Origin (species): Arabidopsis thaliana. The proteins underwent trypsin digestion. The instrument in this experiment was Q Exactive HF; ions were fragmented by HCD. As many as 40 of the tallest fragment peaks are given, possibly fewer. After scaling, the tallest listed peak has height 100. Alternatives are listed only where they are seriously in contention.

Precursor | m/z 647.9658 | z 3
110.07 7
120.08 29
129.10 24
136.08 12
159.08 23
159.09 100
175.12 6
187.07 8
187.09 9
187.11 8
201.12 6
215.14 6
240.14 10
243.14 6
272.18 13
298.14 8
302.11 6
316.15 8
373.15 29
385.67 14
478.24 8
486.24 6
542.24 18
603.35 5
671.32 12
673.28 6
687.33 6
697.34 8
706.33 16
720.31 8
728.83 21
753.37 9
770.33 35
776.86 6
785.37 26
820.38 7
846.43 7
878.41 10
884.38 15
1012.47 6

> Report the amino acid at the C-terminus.
R, that is, arginine.

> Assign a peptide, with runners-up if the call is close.
DAWLDSIEKNPMYM[+15.9949]GR
Certainty: 95%

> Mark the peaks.
  159.09 immonium W
  770.33 y6
  373.15 b3
  785.37 y13^2+
  159.08 a2
  728.83 y12^2+
  542.24 y4
  706.33 y6-CH4SO
  884.38 y7
  385.67 y6^2+
  671.32 y11^2+
  136.08 immonium Y
  878.41 y14^2+
  753.37 y13-CH4SO^2+
  720.31 y12-NH3^2+
  478.24 y4-CH4SO
  187.07 b2
  316.15 int LDS
  298.14 int LDS-H2O
  820.38 y7-CH4SO
  215.14 int IE-CO
  673.28 y5
  201.12 int SI
  175.12 y1
  1012.47 y8
  776.86 y13-NH3^2+
  243.14 int IE
  486.24 b4

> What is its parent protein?
Uncharacterized protein T5E8_190 (T5E8_190, Q9FY76), residues 136 to 151; it is shared, with other genes numbering 2.

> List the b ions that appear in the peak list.
b2, b3 and b4.

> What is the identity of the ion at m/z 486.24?
The peak at m/z 486.24 comes from b4, that is, the first 4 residues (DAWL), charge 1+.